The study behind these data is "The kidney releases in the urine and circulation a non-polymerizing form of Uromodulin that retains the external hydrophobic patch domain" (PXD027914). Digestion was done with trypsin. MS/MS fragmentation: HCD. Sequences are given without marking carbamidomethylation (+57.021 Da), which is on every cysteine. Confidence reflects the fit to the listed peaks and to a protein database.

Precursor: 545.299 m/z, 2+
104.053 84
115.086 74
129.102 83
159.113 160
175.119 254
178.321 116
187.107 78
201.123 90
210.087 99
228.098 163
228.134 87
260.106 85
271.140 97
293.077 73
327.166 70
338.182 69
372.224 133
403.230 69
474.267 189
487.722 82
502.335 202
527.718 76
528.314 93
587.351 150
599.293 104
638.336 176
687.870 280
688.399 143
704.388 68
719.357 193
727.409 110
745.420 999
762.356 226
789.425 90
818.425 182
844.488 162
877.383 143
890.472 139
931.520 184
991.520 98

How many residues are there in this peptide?
Residue count: 11.

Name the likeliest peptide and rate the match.
GTSVGTLAIDR, probability 0.99

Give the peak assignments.
- y7, 745.420
- y1, 175.119
- y4, 474.267
- y9, 931.520
- b3-H2O, 228.098
- y8, 844.488
- int. SV-CO, 159.113
- y5, 587.351
- y6, 688.399
- y7-H2O, 727.409
- int. SV, 187.107
- b4-H2O, 327.166
- y3, 403.230

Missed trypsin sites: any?
Missed cleavages: none.